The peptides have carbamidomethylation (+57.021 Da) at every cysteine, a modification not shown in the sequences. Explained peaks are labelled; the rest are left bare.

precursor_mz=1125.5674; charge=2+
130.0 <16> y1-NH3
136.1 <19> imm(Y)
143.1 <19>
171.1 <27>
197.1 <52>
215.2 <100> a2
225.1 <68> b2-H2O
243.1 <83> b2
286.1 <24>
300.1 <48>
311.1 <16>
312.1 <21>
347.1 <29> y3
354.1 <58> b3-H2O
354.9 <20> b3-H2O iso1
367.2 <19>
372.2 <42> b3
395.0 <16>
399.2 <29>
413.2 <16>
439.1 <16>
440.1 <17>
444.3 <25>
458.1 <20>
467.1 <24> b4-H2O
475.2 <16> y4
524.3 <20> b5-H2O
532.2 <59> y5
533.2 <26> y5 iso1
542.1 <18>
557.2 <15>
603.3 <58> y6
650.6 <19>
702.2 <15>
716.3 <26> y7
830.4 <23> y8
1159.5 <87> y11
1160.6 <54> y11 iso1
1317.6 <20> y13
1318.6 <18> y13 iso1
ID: ELELGLDYGTPTMNLAGQSLK
How sure: almost certain
Modifications: none
Formula: C98H160N24O34S
Monoisotopic mass: 2249.1249 Da
Precursor error: -2.1 ppm
Intensity explained: 67%
Cleavages seen: 10 of 20
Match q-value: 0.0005
Stretches of unproven order: E1-L2, L4-Y8, G9-T10, P11-M13, S19-K21

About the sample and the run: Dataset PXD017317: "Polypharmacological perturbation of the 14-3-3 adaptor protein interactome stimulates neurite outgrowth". The sample material stems from Rattus norvegicus. Conditions of this sample: material: cortical neuron lysate; time: 7 days in vitro; extract: GST-14-3-3 epsilon pull-down. Protease: trypsin. Measured on Orbitrap Fusion. Low-resolution MS/MS; allow 0.5 m/z on fragment masses.